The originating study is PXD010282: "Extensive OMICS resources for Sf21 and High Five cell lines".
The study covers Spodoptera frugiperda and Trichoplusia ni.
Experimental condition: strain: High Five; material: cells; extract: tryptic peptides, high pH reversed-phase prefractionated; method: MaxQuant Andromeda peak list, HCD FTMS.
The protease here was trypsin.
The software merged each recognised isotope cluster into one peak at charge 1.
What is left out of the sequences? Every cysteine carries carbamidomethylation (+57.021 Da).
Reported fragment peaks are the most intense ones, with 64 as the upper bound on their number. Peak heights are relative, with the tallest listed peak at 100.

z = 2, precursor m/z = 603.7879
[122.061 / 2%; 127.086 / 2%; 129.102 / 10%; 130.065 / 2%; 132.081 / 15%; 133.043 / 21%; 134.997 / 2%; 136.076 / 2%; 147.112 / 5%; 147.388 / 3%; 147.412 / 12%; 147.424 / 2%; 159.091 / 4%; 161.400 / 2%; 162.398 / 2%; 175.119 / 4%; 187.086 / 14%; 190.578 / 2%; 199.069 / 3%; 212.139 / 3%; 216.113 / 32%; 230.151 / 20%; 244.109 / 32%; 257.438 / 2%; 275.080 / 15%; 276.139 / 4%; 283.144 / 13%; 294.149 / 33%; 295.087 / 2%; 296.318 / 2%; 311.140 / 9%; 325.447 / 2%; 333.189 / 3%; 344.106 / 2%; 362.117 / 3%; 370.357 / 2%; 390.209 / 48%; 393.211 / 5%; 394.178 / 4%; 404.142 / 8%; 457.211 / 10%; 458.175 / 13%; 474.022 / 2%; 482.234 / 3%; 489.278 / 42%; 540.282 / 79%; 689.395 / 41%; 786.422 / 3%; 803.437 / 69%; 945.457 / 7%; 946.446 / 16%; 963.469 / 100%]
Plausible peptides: {"GWCNSLVGGTR": 0.99}
Modified residues: only the fixed ones
Calculated mass: 1205.5611 Da
Mass error: +0.1 ppm
Explained intensity: 60%
Bond coverage: 7 of 10
Precursor neutral mass: 1205.561 Da
Identified fragments: 175.119 is y1, 333.189 is y3, 390.209 is y4, 489.278 is y5, 689.395 is y7, 803.437 is y8, 963.469 is y9, 482.234 is y9^2, 244.109 is b2, 404.142 is b3, 945.457 is y9-H2O, 946.446 is y9-NH3, 216.113 is a2, 275.080 is internal CN, 133.043 is imm(C(cam)), 159.091 is imm(W)